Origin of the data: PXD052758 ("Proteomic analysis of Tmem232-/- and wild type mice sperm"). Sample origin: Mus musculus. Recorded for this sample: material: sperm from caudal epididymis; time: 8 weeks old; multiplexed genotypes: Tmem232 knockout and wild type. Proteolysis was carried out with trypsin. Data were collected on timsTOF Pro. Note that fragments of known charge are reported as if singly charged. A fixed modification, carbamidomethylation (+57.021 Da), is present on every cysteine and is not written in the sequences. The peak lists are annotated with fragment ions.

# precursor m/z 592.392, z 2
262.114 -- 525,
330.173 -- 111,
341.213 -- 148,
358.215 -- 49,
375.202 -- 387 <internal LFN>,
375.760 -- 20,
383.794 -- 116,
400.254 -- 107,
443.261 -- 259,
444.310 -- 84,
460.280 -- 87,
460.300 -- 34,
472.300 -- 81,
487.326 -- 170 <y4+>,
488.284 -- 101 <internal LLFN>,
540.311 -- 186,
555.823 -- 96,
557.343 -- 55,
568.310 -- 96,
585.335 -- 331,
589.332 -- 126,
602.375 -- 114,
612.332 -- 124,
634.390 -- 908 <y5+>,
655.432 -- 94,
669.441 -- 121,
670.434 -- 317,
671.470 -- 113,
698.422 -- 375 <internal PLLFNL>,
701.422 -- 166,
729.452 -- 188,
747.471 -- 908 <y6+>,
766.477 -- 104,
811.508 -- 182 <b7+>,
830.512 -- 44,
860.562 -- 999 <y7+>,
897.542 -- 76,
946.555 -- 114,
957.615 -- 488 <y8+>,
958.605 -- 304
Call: ILPLLFNLLK (prob. 99%)
Elemental formula: C60H102N12O12
Share of listed intensity explained: 51%
Cleavages seen: 6 of 9
Source protein: NLR family member X1 (Nlrx1, Q3TL44)
Order not fixed by the main ion series: L8-K10